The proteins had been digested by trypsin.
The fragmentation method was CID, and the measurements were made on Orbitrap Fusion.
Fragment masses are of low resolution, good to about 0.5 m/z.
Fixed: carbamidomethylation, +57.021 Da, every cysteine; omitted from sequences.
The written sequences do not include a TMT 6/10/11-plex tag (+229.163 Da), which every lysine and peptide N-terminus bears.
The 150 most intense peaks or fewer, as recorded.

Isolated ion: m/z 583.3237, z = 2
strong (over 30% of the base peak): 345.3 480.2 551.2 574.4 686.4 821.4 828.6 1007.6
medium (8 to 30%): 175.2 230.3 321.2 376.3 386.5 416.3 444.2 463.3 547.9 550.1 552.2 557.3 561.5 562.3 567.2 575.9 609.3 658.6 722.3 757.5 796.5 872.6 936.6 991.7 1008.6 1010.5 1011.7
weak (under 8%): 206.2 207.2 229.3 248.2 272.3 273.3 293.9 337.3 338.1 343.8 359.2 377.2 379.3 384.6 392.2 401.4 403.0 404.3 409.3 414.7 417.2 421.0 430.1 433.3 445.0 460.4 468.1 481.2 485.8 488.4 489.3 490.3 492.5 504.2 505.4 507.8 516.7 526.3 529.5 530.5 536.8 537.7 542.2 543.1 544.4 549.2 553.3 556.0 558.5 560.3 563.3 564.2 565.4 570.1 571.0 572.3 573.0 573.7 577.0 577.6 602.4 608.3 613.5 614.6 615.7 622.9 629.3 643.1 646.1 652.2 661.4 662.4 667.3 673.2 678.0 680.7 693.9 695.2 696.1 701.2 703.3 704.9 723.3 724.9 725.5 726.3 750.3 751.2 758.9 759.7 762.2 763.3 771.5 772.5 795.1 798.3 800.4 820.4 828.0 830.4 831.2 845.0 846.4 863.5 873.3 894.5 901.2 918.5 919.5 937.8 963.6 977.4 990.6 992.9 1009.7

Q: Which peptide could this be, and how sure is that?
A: {"DVIEAAYR": "99%"}

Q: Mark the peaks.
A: 574.4 -> parent-H2O^2, 686.4 -> b(4), 828.6 -> b(6), 480.2 -> y(4), 821.4 -> y(7), 345.3 -> b(1), 757.5 -> b(5), 557.3 -> b(3), 722.3 -> y(6), 991.7 -> b(7), 444.2 -> b(2), 321.2 -> y(2)-NH3, 416.3 -> a(2), 175.2 -> y(1), 463.3 -> y(4)-NH3, 609.3 -> y(5), 481.2 -> y(4) M+1, 392.2 -> y(3)-NH3, 409.3 -> y(3), 723.3 -> y(6) M+1, 558.5 -> b(3) M+1